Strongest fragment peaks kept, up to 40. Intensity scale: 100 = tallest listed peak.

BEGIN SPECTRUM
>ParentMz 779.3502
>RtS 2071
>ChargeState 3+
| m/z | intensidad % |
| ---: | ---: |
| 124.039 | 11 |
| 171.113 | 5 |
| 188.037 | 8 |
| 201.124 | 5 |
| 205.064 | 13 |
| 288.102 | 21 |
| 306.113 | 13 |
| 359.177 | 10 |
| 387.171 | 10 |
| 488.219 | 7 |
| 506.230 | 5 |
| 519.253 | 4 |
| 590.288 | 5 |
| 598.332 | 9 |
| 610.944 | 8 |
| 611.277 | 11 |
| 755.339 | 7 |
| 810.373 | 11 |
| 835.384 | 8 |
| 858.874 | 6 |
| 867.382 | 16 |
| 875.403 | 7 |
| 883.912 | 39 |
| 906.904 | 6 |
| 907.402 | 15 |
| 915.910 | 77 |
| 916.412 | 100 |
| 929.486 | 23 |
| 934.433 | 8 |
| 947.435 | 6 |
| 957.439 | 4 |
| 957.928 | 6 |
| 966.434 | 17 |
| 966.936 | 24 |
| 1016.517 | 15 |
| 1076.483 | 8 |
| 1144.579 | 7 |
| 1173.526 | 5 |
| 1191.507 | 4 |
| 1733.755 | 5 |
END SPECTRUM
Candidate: GM[Oxidation]TVTPPQAM[Oxidation]VDEHGYANNGSK - 99%
Chemical formula: C96H150N28O36S2 | Explained intensity: 69% | Backbone bonds with an ion: 10 of 21 | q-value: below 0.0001 | Taxon: Toxoplasma gondii | Measured neutral mass: 2335.029 Da | Order not fixed by the main ion series: G1-M2, V4-T5, P7-V11, G15-Y16, N18-K22
Labelled peaks: y17++ M+1 = 916.41, y17++ = 915.91, y17-CH4SO++ = 883.91, b3-H2O+ = 288.10, y16++ = 867.38, y17-NH3++ = 907.40, b3+ = 306.11, b2+ = 205.06, y8+ = 810.37, b4-H2O+ = 387.17, y16-CH4SO++ = 835.38, y10+ = 1076.48, b5-H2O+ = 488.22, y9+ = 947.44, y18-NH3++ = 957.93, y17-H2O++ = 906.90, y16-NH3++ = 858.87, y6+ = 590.29, b5+ = 506.23, int. TV = 201.12, y16+ = 1733.76, y11+ = 1191.51, y5+ = 519.25
Likely interfering peptide: AQSQQSPSFPASAPR, charge 2, m/z 779.88; its peaks: y6+ = 598.33, y9+ = 929.49, y10+ = 1016.52, y11+ = 1144.58

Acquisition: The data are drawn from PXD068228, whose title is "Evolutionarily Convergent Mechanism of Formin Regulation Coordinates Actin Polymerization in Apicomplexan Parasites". The biological material was derived from Toxoplasma gondii ME49. Protein digestion was performed with trypsin. MS instrument: Orbitrap Eclipse.